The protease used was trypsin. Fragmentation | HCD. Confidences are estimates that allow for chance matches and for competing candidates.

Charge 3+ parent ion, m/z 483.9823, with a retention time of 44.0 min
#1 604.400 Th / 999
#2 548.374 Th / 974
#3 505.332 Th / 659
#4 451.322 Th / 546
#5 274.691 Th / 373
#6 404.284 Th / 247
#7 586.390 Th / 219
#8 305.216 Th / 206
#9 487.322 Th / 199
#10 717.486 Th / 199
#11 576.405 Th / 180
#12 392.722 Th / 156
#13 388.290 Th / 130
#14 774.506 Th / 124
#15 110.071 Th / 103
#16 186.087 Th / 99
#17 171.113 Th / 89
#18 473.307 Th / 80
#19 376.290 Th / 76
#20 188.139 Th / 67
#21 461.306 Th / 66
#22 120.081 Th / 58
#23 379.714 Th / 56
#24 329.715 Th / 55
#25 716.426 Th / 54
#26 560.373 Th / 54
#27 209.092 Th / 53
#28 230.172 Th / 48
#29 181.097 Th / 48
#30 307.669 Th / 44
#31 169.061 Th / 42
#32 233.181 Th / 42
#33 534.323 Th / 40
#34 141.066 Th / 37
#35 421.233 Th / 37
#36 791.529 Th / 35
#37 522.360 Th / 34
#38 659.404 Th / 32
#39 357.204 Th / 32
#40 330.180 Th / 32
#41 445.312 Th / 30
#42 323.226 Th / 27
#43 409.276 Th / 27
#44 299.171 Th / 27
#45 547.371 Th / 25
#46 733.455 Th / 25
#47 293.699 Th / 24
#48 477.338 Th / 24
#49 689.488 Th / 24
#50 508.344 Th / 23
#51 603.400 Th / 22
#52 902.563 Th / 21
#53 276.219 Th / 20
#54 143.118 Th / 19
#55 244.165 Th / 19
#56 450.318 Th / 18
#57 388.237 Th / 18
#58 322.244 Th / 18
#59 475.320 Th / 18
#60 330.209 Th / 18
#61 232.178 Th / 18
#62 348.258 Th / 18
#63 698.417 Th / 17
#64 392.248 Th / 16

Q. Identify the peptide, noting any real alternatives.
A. (+304.21)-VTVLGQPK(+304.21) 0.99

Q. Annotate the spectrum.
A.
m/z 143.118: internal LG-CO
m/z 171.113: internal LG
m/z 186.087: internal GQ
m/z 274.691: y(2)²⁺
m/z 299.171: internal LGQ
m/z 305.216: intact tag
m/z 330.209: y(3)-NH3²⁺
m/z 376.290: a(1)
m/z 404.284: b(1)
m/z 451.322: y(1)
m/z 473.307: y(6)²⁺
m/z 477.338: a(2)
m/z 487.322: b(2)-H2O
m/z 505.332: b(2)
m/z 548.374: y(2)
m/z 576.405: a(3)
m/z 586.390: b(3)-H2O
m/z 604.400: b(3)
m/z 659.404: y(3)-NH3
m/z 689.488: a(4)
m/z 716.426: y(4)-NH3
m/z 717.486: b(4)
m/z 733.455: y(4)
m/z 774.506: b(5)
m/z 902.563: b(6)